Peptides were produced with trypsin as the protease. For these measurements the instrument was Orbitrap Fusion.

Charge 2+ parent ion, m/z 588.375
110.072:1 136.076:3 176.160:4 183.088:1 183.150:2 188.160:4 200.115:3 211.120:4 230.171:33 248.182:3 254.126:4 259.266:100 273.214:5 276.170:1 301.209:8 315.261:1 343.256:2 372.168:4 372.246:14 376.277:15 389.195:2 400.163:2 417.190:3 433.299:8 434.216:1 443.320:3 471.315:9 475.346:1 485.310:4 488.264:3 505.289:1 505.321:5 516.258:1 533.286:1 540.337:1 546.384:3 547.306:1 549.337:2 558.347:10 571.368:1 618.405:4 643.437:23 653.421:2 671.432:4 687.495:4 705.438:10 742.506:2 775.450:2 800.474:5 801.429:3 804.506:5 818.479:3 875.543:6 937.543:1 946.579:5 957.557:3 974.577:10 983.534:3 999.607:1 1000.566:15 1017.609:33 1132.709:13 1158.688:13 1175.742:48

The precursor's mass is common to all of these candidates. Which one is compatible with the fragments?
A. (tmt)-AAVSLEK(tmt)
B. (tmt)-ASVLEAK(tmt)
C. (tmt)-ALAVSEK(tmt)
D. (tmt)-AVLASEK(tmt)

(A)
How many b and y ions match? 12 for A, 4 for B, 6 for C and 6 for D.

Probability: 0.99
Peak assignments: 376.277: y1+, 505.321: y2+, 618.405: y3+, 705.438: y4+, 804.506: y5+, 875.543: y6+, 301.209: b1+, 372.246: b2+, 471.315: b3+, 558.347: b4+, 671.432: b5+, 800.474: b6+, 540.337: b4-H2O+, 653.421: b5-H2O+, 273.214: a1+, 443.320: a3+, 643.437: a5+, 1175.742: prec+, 230.171: whole tag